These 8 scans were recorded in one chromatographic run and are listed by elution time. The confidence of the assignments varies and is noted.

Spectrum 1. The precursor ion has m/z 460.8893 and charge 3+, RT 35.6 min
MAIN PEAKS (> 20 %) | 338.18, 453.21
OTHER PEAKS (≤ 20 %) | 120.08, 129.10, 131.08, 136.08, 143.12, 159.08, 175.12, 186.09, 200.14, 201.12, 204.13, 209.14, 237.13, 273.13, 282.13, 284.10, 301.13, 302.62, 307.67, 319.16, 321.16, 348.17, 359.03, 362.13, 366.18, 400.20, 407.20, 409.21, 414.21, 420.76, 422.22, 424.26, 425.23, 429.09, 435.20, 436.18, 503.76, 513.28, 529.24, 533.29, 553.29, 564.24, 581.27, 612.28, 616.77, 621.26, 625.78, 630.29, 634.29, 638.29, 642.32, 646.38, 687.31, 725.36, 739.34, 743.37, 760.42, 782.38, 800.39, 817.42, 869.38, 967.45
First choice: IYHVETGQN(+0.98)YR
Conf.: 0.99
Other candidates: none
Monoisotopic mass: 1379.6470 Da
Bonds covered: 9 of 10
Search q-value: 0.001
Neutral mass: 1379.646 Da
Order not fixed by the main ion series: Y2-H3
Matched peaks:
131.08 internal TG-CO
136.08 imm Y
159.08 internal TG
175.12 y1
186.09 internal GQ
209.14 internal HV-CO
237.13 internal HV
273.13 internal YH-CO
301.13 internal YH
321.16 y2-NH3
338.18 y2
348.17 internal HVE-H2O
366.18 internal HVE
400.20 internal YHV
414.21 b3
435.20 y3-H2O
436.18 y3-NH3
453.21 y3
513.28 b4
529.24 internal YHVE
564.24 y4-NH3
581.27 y4
621.26 y5-NH3
625.78 y10-NH3++
634.29 y10++
638.29 y5
642.32 b5
725.36 b6-H2O
739.34 y6
743.37 b6
782.38 b7-H2O
800.39 b7
967.45 y8

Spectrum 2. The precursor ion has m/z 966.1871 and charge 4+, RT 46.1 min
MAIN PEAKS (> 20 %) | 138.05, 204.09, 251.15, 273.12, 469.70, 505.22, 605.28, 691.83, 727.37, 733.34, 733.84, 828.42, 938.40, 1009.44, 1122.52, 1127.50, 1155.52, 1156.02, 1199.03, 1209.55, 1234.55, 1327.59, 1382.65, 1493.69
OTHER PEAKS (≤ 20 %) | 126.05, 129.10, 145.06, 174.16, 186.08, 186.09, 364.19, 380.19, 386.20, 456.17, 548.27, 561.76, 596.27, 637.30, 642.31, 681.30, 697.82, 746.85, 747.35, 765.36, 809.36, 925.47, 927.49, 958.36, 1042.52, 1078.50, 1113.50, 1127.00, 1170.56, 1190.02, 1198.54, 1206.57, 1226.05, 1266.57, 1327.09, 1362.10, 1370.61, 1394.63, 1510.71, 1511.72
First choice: LHEWDQEALSGQASGGNDNN(+0.98)QVQPDQDVTPTSGTHK
Conf.: 0.30
Other candidates: LHEWDQEALSGQASGGN(+0.98)DNNQVQPDQDVTPTSGTHK (prob. 0.30); LHEWDQEALSGQASGGNDN(+0.98)NQVQPDQDVTPTSGTHK (prob. 0.30)
The peaks do not settle the modification site.
Neutral mass: 3860.719 Da
Matched peaks (top candidate):
129.10 y1-H2O
145.06 internal SG
186.09 internal GQ
251.15 b2
273.12 internal SGQ
364.19 y7++
380.19 b3
386.20 internal LSGQ
456.17 internal PDQD
469.70 b7++
505.22 b8++
561.76 b9++
596.27 b10-H2O++
605.28 b10++
681.30 b5
691.83 y13++
697.82 b12++
727.37 y7
733.34 b13++
733.84 b13++ isotope
746.85 y14-H2O++
747.35 y14-NH3++
809.36 b6
828.42 y8
927.49 y9
938.40 b7
1009.44 b8
1042.52 y10
1122.52 b9
1127.00 y21++
1127.50 y21++ isotope
1155.52 y22++
1156.02 y22++ isotope
1190.02 y23-H2O++
1199.03 y23++
1209.55 b10
1226.05 y24-NH3++
1234.55 y24++
1266.57 b11
1327.09 y26++
1327.59 y26++ isotope
1362.10 y27-NH3++
1370.61 y27++
1382.65 y13
1394.63 b12
1493.69 y14-NH3
1510.71 y14
1511.72 y14 isotope

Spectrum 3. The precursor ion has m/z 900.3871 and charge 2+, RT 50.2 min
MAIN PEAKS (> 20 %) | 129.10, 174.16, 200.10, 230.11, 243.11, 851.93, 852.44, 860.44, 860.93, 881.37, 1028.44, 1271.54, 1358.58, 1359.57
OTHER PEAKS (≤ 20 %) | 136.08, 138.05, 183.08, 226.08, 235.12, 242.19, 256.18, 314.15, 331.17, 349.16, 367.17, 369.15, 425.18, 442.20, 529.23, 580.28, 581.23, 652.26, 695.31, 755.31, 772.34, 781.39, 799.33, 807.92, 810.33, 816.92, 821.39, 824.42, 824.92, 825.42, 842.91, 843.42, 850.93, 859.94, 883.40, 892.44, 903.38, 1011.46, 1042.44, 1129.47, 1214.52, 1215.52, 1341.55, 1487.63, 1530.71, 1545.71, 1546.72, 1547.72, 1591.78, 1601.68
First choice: AQNQSGWFADDNVHPN
Conf.: 0.99
Other candidates: none
Monoisotopic mass: 1798.7659 Da
Bonds covered: 12 of 15
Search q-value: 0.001
Neutral mass: 1798.760 Da
Order not fixed by the main ion series: A1-Q2, N12-V13, P15-N16
Matched peaks:
183.08 b2-NH3
200.10 b2
230.11 y2
314.15 b3
349.16 y3-H2O
367.17 y3
425.18 b4-NH3
442.20 b4
529.23 b5
580.28 y5
695.31 y6
755.31 b7-NH3
772.34 b7
810.33 y7
881.37 y8
1028.44 y9
1214.52 y10
1215.52 y10 isotope
1271.54 y11
1341.55 y12-NH3
1358.58 y12
1359.57 y12 isotope

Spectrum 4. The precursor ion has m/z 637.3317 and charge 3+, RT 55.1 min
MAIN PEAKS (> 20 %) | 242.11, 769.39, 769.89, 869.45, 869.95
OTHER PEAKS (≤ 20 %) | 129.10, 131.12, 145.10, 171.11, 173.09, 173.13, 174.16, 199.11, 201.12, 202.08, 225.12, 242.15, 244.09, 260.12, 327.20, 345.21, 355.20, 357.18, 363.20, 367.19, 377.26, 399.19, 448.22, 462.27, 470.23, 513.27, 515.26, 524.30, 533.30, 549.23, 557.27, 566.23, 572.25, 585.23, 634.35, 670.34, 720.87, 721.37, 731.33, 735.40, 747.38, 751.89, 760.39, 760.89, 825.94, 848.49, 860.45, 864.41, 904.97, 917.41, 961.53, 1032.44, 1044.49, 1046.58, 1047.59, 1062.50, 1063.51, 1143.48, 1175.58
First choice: TASIPTAEAPTITTAVTSR + a sodium ion in place of a proton (+21.982 Da) (site open)
Conf.: 0.90
Other candidates: none
Neutral mass: 1908.973 Da
Matched peaks:
145.10 a2
171.11 internal AV
173.09 b2
173.13 internal SI-CO
199.11 internal PT
201.12 internal SI
242.11 b3-H2O
260.12 b3
355.20 b4-H2O
363.20 y3
462.27 y4
533.30 y5
634.35 y6
670.34 y13++
720.87 y14++
721.37 y14++ isotope
735.40 y7
760.39 y15-H2O++
760.89 y15-H2O++ isotope
769.39 y15++
769.89 y15++ isotope
825.94 y16++
848.49 y8
860.45 y17-H2O++
864.41 b9
869.45 y17++
869.95 y17++ isotope
904.97 y18++
1044.49 b11-H2O
1046.58 y10
1062.50 b11
1063.51 b11 isotope
1175.58 b12

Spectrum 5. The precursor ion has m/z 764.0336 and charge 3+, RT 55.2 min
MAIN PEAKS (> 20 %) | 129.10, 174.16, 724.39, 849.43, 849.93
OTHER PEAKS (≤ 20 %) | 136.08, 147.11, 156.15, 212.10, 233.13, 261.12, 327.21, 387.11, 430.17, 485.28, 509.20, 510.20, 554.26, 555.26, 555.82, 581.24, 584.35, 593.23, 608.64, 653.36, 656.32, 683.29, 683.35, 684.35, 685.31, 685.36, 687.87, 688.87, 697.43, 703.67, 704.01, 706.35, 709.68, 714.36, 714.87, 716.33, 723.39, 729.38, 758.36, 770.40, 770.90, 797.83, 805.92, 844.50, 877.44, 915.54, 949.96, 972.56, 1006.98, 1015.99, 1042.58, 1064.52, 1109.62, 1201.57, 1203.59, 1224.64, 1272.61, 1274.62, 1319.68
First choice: YPNW(+31.99)SASVEDHGAFLVVNPR
Conf.: 0.85
Other candidates: none
Monoisotopic mass: 2289.0814 Da
Bonds covered: 13 of 19
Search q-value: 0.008
Neutral mass: 2289.079 Da
Order not fixed by the main ion series: N3-W4, S7-E9, V17-R20
Matched peaks:
136.08 imm Y
233.13 a2
261.12 b2
430.17 internal PNW(+31.99)
485.28 y4
584.35 y5
593.23 b4
697.43 y6
709.68 y19+++
758.36 parent-NH3+++
770.40 y14++
770.90 y14++ isotope
805.92 y15++
844.50 y7
849.43 y16++
849.93 y16++ isotope
915.54 y8
949.96 y17-NH3++
972.56 y9
1006.98 y18-NH3++
1109.62 y10
1224.64 y11

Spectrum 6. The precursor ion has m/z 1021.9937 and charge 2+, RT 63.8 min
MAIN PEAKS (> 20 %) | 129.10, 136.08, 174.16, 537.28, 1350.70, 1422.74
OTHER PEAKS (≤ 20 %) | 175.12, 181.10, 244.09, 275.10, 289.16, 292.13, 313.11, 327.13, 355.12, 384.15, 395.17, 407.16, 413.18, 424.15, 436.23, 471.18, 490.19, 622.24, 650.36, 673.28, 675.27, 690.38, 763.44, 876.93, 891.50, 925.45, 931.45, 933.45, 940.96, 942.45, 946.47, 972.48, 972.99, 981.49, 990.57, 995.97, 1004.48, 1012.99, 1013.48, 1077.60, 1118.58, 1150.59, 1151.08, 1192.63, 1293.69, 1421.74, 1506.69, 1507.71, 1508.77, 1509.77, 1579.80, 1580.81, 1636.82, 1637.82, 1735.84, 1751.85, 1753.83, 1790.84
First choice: YQN(+0.98)GASAGTDSVQLITFNR
Conf.: 0.99
Other candidates: none
Monoisotopic mass: 2041.9705 Da
Bonds covered: 16 of 18
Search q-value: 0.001
Neutral mass: 2041.973 Da
Order not fixed by the main ion series: Y1-Q2, G8-T9
Matched peaks:
136.08 imm Y
175.12 y1
244.09 internal QN(+0.98)
275.10 b2-NH3
289.16 y2
292.13 b2
407.16 b3
436.23 y3
537.28 y4
622.24 b6
650.36 y5
675.27 b7-H2O
763.44 y6
891.50 y7
931.45 y18-H2O++
990.57 y8
1012.99 parent-H2O++
1013.48 parent-NH3++
1077.60 y9
1192.63 y10
1350.70 y12
1421.74 y13
1422.74 y13 isotope
1506.69 b15
1508.77 y14
1509.77 y14 isotope
1579.80 y15
1580.81 y15 isotope
1636.82 y16
1637.82 y16 isotope
1751.85 y17

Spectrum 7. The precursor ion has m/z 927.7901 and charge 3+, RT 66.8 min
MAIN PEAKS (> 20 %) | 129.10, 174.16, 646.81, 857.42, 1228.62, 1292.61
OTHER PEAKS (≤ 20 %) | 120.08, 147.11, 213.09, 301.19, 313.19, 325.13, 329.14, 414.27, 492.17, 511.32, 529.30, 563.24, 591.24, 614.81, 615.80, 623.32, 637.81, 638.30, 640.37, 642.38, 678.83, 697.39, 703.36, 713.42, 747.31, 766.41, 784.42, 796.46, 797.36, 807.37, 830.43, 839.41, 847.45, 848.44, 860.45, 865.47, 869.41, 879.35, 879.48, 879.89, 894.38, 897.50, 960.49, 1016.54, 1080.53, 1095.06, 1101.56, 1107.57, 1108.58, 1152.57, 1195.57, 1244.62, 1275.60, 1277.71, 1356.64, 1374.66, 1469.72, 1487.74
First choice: FDNDVPSKVVEGSIPDGYM(+15.99)ALDIGPK selected as M+2
Conf.: 0.99
Other candidates: none
Monoisotopic mass: 2778.3422 Da
Bonds covered: 15 of 25
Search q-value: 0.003
Neutral mass: 2780.348 Da (M+2 peak)
Order not fixed by the main ion series: F1-D4, P6-V10, G12-S13, G17-Y18, G24-P25
Matched peaks:
120.08 imm F
129.10 y1-H2O
147.11 y1
213.09 internal PD
301.19 y3
313.19 internal PSK
329.14 internal NDV
414.27 y4
492.17 b4
511.32 internal PSKVV
529.30 y5
563.24 a5
591.24 b5
614.81 y12-CH4SO++
615.80 b11++
637.81 y12-H2O++
638.30 y12-NH3++
640.37 internal PSKVVE
642.38 y6
646.81 y12++
678.83 b13-H2O++
703.36 y13++
713.42 y7
796.46 y8-CH4SO
860.45 y8
1016.54 y10-CH4SO
1080.53 y10
1095.06 y21++
1101.56 b10
1195.57 y11
1228.62 y12-CH4SO
1275.60 y12-NH3
1292.61 y12
1356.64 b13-H2O
1374.66 b13
1469.72 b14-H2O
1487.74 b14

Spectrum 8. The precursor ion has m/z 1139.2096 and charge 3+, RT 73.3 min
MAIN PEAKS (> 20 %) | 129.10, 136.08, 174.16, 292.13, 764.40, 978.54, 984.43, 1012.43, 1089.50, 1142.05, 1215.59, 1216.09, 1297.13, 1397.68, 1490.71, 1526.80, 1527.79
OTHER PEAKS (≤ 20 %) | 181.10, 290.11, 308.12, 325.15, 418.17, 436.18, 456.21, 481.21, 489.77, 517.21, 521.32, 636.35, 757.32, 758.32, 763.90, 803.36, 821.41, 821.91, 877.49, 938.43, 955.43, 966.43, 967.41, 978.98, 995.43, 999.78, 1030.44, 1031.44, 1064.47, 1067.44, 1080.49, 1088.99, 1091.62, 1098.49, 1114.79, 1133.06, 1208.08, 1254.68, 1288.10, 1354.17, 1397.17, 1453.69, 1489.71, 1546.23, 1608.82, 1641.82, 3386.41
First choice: GSYQGQSIYFPTQEWN(+0.98)GSQYITIQDAFRK selected as M+2
Conf.: 0.90
Other candidates: none
Monoisotopic mass: 3412.6000 Da
Bonds covered: 16 of 28
Neutral mass: 3414.607 Da (M+2 peak)
Order not fixed by the main ion series: G1-Y3, G5-Q6, S7-I8, P11-Q13, E14-W15, G17-Q19, A26-K29
Matched peaks:
129.10 y1-H2O
136.08 imm Y
290.11 b3-H2O
292.13 internal YQ
308.12 b3
418.17 b4-H2O
436.18 b4
456.21 internal PTQE
489.77 y8++
521.32 y4
636.35 y5
757.32 internal PTQEWN(+0.98)
758.32 internal PTQEWN(+0.98) isotope
763.90 y13++
764.40 y6
803.36 b8-H2O
821.41 y14++
821.91 y14++ isotope
877.49 y7
966.43 b9-H2O
967.41 b9-NH3
978.54 y8
978.98 y16++
984.43 b9
1091.62 y9
1133.06 y19-H2O++
1142.05 y19++
1215.59 y20++
1216.09 y20++ isotope
1254.68 y10
1288.10 y21-H2O++
1297.13 y21++
1397.17 y23++
1489.71 y25++
1526.80 y13
1527.79 y13 isotope
1641.82 y14

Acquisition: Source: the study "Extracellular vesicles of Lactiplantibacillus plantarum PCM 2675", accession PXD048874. Proteins carried in extracellular vesicles of the probiotic Lactiplantibacillus plantarum PCM 2675 were identified by shotgun proteomics. Vesicles were isolated from cells grown on MRS agar, and two biological replicates were analysed; there is no comparison group in this dataset. Sample conditions: organism: Lactiplantibacillus plantarum; strain: PCM 2675; material: extracellular vesicles; medium: MRS agar. The sample was digested using trypsin. MS/MS acquired on Q Exactive HF.